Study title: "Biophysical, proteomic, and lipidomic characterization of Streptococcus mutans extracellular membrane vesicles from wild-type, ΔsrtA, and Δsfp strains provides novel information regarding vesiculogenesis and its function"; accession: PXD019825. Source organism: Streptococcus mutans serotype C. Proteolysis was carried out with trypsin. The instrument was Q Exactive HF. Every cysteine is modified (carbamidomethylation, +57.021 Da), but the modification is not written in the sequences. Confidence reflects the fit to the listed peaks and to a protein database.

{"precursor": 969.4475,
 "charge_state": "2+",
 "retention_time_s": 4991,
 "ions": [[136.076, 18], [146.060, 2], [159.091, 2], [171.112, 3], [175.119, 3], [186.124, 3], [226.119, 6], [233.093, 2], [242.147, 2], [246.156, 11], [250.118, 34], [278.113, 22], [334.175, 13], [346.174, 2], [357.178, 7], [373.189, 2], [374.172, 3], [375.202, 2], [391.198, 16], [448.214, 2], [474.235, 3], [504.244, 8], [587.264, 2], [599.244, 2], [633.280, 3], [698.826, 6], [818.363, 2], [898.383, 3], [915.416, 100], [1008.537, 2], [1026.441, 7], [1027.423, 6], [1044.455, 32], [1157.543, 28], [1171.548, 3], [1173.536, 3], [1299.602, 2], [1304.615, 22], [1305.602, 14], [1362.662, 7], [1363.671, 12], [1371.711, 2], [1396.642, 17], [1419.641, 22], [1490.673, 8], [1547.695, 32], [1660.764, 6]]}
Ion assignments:
m/z 915.416: y8
m/z 250.118: a2
m/z 1547.695: y14
m/z 1044.455: y9
m/z 1157.543: y10
m/z 1304.615: y11
m/z 1419.641: y12
m/z 278.113: b2
m/z 136.076: immonium Y
m/z 391.198: b3
m/z 1305.602: b12
m/z 334.175: int(YLG)
m/z 246.156: y2
m/z 504.244: y4
m/z 1490.673: y13
m/z 1026.441: y9-H2O
m/z 357.178: int(LGAD)
m/z 1660.764: y15
m/z 1027.423: y9-NH3
m/z 175.119: y1
m/z 374.172: b3-NH3
m/z 171.112: int(LG)
m/z 633.280: y5
m/z 898.383: y8-NH3
m/z 448.214: b4
m/z 818.363: y7
m/z 373.189: b3-H2O
m/z 375.202: y3
Proposed peptides:
1) NYLGADFLEPANEEEAR (99%)
Modifications: none
Molecular formula: C84H124N22O31
Error: +0.1 ppm
Intensity explained: 84%
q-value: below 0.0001
Species: Streptococcus mutans